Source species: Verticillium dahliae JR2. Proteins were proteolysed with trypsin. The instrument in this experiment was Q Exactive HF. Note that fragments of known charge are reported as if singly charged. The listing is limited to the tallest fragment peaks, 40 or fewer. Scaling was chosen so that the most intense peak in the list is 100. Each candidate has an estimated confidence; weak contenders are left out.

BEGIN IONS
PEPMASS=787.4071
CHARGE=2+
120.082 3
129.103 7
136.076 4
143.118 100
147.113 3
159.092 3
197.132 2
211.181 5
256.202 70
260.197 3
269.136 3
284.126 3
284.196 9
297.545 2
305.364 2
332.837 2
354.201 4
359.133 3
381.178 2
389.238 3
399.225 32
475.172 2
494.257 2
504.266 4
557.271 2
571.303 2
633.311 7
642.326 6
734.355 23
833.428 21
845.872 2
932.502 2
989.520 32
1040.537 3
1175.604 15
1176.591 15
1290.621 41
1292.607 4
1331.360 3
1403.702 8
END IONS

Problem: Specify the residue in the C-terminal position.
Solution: Lysine, written K.

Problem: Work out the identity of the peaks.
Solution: 147.113 (y1), 260.197 (y2), 389.238 (y3), 504.266 (y4), 633.311 (y5), 734.355 (y6), 833.428 (y7), 932.502 (y8), 989.520 (y9), 1175.604 (y10), 1290.621 (y11), 1403.702 (y12), 284.196 (b2), 399.225 (b3), 642.326 (b5), 129.103 (y1-18), 143.118 (a1), 256.202 (a2), 359.133 (int(DWG)), 475.172 (int(TEDE)), 159.092 (immonium W)

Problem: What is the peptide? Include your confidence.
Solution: [Carbamidomethyl]-ILDWGVVTEDELK
Match probability: 0.85

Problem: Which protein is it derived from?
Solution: Pyruvate dehydrogenase E1 component subunit alpha (BJF96_g4570, A0A2J8CZL4), residues 341 to 353.